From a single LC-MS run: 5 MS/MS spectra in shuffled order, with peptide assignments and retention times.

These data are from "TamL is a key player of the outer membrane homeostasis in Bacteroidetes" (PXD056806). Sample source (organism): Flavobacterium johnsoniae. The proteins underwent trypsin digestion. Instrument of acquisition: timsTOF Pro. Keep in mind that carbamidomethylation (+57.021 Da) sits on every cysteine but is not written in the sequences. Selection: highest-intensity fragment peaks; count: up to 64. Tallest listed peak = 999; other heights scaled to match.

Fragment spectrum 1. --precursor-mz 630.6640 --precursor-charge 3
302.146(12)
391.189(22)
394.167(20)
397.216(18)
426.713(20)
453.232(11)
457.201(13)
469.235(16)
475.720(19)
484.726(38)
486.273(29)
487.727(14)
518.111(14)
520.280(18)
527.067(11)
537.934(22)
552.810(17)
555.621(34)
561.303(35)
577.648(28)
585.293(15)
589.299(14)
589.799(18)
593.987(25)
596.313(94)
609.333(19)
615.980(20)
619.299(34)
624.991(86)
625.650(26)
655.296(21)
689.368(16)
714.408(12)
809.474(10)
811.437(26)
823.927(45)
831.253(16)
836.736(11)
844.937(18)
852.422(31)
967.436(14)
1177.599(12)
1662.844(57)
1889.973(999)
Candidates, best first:
1. NIDNKKPIDYQEKER - confident
Annotation:
397.22,b7-NH3 2+
426.71,y6 2+
457.20,b4
475.72,y7-NH3 2+
561.30,y4
585.29,b5
589.30,y9 2+
589.80,y9 2+ 13C
624.99,precursor-NH3 3+
689.37,y5
852.42,y6
967.44,y7
1177.60,y9
1662.84,y13
1889.97,precursor
tR = 12.1 min

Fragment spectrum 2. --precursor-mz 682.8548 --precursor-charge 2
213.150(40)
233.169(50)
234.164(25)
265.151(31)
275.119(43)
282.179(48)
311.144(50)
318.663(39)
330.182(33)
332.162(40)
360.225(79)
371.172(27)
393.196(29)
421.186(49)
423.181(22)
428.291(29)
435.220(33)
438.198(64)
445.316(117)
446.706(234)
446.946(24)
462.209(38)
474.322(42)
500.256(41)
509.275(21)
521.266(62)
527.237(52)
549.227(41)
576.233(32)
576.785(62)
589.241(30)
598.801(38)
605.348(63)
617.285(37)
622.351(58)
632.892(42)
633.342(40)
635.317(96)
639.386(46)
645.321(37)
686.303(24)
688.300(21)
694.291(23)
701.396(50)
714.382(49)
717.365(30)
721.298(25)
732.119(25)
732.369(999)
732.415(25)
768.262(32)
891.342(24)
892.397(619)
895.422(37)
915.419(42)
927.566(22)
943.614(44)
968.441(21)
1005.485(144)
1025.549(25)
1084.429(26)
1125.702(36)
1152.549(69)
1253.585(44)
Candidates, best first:
1. LVFICPPFSER - confident
Annotation:
332.16,int(PFS)
360.23,b3
446.71,y7 2+
576.79,y9 2+
605.35,a5
633.34,b5
635.32,y5
732.37,y6
892.40,y7
1005.49,y8
1152.55,y9
tR = 74.4 min

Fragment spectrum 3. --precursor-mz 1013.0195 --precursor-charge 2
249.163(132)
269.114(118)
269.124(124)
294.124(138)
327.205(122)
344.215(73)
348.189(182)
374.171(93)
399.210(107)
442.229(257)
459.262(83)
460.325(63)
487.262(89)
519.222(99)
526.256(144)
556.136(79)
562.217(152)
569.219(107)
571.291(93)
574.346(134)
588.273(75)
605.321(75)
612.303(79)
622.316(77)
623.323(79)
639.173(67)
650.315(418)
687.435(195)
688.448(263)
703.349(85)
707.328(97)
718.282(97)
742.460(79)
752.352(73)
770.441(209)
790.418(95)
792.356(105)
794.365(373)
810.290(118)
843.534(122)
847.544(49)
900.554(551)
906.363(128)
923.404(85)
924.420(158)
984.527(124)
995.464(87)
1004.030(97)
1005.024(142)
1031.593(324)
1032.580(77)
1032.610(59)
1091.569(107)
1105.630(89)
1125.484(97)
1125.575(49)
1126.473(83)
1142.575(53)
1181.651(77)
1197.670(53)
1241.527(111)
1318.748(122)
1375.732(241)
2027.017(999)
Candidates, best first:
1. GASSALYGSEAMGGVINVITK - confident
Annotation:
327.21,int(VIN)
344.22,y3-NH3
348.19,int(ALY)
374.17,b5
574.35,y5
622.32,a7
650.32,b7
687.44,y6
707.33,b8
794.37,b9
843.53,y8
900.55,y9
923.40,b10
984.53,y20 2+
1004.03,precursor-H2O 2+
1031.59,y10
1125.48,b12
1375.73,y14
tR = 75.7 min

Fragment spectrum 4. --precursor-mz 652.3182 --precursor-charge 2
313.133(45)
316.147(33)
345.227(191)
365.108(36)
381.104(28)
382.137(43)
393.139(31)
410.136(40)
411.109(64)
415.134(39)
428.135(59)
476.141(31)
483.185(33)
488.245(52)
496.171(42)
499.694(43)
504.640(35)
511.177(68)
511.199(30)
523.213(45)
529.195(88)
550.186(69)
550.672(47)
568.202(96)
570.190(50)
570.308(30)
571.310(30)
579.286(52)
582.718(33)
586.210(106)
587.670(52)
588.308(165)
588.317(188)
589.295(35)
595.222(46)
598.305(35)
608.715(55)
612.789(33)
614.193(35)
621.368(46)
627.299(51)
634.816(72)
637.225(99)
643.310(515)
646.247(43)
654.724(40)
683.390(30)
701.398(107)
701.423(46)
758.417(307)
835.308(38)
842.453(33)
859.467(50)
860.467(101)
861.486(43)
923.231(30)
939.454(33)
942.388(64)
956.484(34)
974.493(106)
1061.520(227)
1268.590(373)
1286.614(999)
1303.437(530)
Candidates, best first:
1. QNSDTGINEAVR - confident
Annotation:
345.23,y3
428.14,b4-NH3
529.20,b5-NH3
570.31,y5-H2O
579.29,y11-H2O 2+
586.21,b6-NH3
588.31,y5
643.31,precursor-H2O 2+
683.39,y6-H2O
701.40,y6
758.42,y7
842.45,y8-NH3
859.47,y8
942.39,b9-NH3
956.48,y9-H2O
974.49,y9
1061.52,y10
tR = 17.9 min

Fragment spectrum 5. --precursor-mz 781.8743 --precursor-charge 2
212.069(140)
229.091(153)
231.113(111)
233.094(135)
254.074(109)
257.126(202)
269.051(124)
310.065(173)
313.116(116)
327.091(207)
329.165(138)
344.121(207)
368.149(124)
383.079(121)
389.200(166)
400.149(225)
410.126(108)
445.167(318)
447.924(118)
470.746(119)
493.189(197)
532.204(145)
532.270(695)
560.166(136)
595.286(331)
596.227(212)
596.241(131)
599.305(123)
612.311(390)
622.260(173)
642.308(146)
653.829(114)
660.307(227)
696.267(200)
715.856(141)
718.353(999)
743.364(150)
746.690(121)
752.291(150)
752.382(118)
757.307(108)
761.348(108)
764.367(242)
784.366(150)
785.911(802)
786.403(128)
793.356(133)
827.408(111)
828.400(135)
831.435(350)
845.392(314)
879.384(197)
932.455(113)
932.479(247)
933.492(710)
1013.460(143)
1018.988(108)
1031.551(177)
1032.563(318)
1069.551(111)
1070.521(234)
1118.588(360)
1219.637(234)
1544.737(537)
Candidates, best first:
1. NNDTSVTIWGSGSPK - confident
Annotation:
212.07,b2-NH3
229.09,b2
327.09,b3-NH3
344.12,b3
389.20,int(TSVT)
445.17,b4
532.20,b5
532.27,y6
715.86,y14-H2O 2+
718.35,y7
831.44,y8
845.39,b8
932.48,y9
1013.46,b9-H2O
1031.55,y10
1118.59,y11
1219.64,y12
tR = 48.2 min